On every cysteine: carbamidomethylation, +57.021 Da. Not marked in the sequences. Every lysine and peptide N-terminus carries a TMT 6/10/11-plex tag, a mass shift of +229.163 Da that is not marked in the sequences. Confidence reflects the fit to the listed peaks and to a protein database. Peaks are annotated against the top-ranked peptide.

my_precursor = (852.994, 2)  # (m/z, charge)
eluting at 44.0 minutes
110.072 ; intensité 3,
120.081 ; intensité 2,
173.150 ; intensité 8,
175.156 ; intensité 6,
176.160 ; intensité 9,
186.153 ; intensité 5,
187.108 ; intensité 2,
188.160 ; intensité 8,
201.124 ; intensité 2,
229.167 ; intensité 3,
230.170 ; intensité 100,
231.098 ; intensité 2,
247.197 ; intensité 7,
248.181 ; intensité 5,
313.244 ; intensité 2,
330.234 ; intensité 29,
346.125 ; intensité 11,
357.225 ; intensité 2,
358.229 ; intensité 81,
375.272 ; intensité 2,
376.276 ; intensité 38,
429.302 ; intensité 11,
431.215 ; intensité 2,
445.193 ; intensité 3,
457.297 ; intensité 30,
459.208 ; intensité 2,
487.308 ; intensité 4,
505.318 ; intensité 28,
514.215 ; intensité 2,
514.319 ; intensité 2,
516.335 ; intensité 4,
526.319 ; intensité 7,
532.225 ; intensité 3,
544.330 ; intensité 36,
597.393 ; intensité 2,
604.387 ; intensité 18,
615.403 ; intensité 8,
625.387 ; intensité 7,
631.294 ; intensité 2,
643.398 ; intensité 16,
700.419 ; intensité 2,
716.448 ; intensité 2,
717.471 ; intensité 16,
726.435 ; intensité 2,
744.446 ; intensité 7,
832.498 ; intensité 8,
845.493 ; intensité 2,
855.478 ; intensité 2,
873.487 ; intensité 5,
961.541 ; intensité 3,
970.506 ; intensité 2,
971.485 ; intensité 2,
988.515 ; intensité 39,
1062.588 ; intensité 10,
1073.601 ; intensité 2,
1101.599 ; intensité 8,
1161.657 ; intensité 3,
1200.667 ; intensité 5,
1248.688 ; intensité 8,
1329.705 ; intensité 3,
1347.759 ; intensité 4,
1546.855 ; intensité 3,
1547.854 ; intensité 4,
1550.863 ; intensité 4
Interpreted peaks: y1 +K = 376.276 | y2 +E = 505.318 | y3 +V = 604.387 | y4 +I = 717.471 | y5 +D = 832.498 | y6 +E = 961.541 | y7 +T = 1062.588 | y8 +V = 1161.657 | y9 +S = 1248.688 | y10 +V = 1347.759 | b1 +Q = 358.229 | b2 +V = 457.297 | b3 +S = 544.330 | b4 +V = 643.398 | b5 +T = 744.446 | b6 +E = 873.487 | b7 +D = 988.515 | b8 +I = 1101.599 | b9 +V = 1200.667 | b10 +E = 1329.705 | y2-H2O = 487.308 | b3-H2O = 526.319 | b4-H2O = 625.387 | b5-H2O = 726.435 | b6-H2O = 855.478 | b7-H2O = 970.506 | b7-NH3 = 971.485 | a1 = 330.234 | a2 = 429.302 | a3 = 516.335 | a4 = 615.403 | a5 = 716.448 | a6 = 845.493 | a8 = 1073.601 | int(VS) = 187.108 | int(VT) = 201.124 | int(TE) = 231.098 | int(TED) = 346.125 | int(VTED) = 445.193 | int(TEDI) = 459.208 | cleaved tag = 230.170
Proposed sequence: QVSVTEDIVEK
Assignment confidence: almost certain, 99%
Not ruled out: -
Calculated mass: 1703.9711 Da | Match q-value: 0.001 | Source protein: Erythrocyte membrane-associated giant protein antigen 332 (Q9U459) | Protein positions: 3904-3914 | Species: Plasmodium falciparum | Observed mass: 1703.973 Da

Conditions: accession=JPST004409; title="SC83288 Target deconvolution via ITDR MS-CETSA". Sample from Plasmodium falciparum. Conditions of this sample: run type: fraction series; material: live cells; treatment: SC83288 dose series and vehicle (DMSO); thermal challenge temperature: 37 °C; TMT channels: 10-point SC83288 concentration range and DMSO; fraction: 8. Protease: trypsin. Instrument used: Q Exactive. Fragmentation used: HCD.